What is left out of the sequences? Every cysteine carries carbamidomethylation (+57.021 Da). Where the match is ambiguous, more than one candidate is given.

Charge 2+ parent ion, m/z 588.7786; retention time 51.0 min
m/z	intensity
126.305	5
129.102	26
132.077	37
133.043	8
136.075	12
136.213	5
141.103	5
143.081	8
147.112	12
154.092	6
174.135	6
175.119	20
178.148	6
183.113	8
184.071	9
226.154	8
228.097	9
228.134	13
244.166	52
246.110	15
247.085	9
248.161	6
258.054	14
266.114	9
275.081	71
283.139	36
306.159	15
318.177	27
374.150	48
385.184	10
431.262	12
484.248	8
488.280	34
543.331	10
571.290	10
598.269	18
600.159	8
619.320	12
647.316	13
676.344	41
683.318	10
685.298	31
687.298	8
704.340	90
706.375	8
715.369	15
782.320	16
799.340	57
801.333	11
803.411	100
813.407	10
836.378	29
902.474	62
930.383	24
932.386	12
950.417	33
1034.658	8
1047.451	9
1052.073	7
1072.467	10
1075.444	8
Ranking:
- NCVVGSQGMPK | very high, 99%
PTMs: only the fixed ones; Elemental formula: C47H81N15O16S2; Mass error: -0.1 ppm; Matched intensity: 41%; Cleavages seen: 6 of 10; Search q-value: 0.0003; Neutral mass: 1175.543 Da
Fragment annotation:
126.305	5	?
129.102	26	y1-H2O
132.077	37	?
133.043	8	imm(C(cam))
136.075	12	?
136.213	5	?
141.103	5	?
143.081	8	?
147.112	12	y1
154.092	6	?
174.135	6	?
175.119	20	?
178.148	6	?
183.113	8	?
184.071	9	?
226.154	8	y2-H2O
228.097	9	?
228.134	13	?
244.166	52	y2
246.110	15	?
247.085	9	a2
248.161	6	?
258.054	14	b2-NH3
266.114	9	?
275.081	71	b2
283.139	36	?
306.159	15	?
318.177	27	?
374.150	48	b3
385.184	10	?
431.262	12	?
484.248	8	?
488.280	34	?
543.331	10	?
571.290	10	?
598.269	18	?
600.159	8	?
619.320	12	?
647.316	13	y6
676.344	41	?
683.318	10	?
685.298	31	?
687.298	8	?
704.340	90	y7
706.375	8	?
715.369	15	?
782.320	16	?
799.340	57	?
801.333	11	?
803.411	100	y8
813.407	10	?
836.378	29	?
902.474	62	y9
930.383	24	?
932.386	12	?
950.417	33	?
1034.658	8	?
1047.451	9	?
1052.073	7	?
1072.467	10	?
1075.444	8	?

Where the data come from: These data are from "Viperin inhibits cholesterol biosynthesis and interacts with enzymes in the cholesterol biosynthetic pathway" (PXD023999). This sample is of Homo sapiens origin. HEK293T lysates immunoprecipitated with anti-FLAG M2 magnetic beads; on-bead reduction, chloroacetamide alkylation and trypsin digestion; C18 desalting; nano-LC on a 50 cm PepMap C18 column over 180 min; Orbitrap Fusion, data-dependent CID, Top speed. The sample: strain: HEK293T; material: cells; genotype: 3x-FLAG empty vector; treatment: anti-FLAG pull-down; extract: anti-FLAG immunoprecipitation. Digestion was done with trypsin. The mass spectrometer used was Orbitrap Fusion, with HCD as the fragmentation method.